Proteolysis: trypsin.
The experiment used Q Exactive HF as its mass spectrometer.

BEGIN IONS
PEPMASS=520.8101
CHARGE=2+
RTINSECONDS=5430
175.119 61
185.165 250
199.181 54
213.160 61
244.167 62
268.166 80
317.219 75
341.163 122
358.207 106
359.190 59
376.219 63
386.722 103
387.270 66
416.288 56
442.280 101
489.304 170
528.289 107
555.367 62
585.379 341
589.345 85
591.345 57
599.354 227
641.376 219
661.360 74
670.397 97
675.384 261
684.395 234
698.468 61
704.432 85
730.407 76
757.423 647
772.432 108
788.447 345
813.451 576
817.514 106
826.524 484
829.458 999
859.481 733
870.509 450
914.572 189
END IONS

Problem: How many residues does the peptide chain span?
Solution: 10 amino acid residues.

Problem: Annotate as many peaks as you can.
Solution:
mz,ion
175.12,y1
387.27,y3
599.35,y5
670.40,y6
757.42,y7
870.51,y8

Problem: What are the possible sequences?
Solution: AVLSAPDLVR (prob. 0.99)

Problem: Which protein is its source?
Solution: Homocysteine S-methyltransferase-1 (BN1205_076690, B6KB25, Toxoplasma gondii), residues 38 to 47.

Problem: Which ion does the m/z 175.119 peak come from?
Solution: It is y1 at m/z 175.119: the last residue (R), charge 1+.